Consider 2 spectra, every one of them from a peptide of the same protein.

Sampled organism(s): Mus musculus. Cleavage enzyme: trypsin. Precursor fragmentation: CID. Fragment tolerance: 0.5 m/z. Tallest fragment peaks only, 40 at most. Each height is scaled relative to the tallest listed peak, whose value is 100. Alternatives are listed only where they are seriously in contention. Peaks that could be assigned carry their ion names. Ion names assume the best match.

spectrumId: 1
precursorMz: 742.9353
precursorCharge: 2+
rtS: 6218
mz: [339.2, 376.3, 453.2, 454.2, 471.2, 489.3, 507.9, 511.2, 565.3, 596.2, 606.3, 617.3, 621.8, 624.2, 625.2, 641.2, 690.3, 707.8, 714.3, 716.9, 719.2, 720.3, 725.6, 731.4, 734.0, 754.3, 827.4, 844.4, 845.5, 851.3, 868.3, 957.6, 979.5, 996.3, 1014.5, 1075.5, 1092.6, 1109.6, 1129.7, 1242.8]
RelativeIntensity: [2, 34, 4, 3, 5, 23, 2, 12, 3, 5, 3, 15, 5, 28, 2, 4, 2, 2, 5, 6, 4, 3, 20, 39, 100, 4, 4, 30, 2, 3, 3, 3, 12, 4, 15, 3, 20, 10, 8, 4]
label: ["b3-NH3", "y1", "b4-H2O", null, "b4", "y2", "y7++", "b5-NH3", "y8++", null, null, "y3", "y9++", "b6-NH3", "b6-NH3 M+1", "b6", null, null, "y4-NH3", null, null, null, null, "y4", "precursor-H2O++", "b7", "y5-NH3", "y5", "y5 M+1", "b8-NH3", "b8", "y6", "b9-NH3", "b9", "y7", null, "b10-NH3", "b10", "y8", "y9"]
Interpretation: QNLDGLLNQLK(+229.16), probability 0.99

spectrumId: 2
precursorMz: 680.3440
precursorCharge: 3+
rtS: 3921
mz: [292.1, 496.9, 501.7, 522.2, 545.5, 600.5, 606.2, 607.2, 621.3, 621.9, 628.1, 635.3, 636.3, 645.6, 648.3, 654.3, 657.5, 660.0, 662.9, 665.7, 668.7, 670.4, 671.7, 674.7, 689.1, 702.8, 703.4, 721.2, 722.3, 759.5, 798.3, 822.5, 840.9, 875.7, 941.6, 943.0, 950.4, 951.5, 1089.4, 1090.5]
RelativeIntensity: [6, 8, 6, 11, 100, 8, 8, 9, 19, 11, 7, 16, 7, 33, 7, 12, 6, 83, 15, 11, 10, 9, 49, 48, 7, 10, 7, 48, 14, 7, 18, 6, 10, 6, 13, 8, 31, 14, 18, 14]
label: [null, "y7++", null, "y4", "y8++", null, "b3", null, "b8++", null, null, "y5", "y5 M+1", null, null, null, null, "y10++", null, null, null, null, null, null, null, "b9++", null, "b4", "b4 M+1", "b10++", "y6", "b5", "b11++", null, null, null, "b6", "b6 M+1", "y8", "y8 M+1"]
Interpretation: (+229.16)-FTQDTQPH(+57.02)YIYSPR, probability 0.90

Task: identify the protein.
Cytoplasmic dynein 1 heavy chain 1 (Dync1h1, Q9JHU4).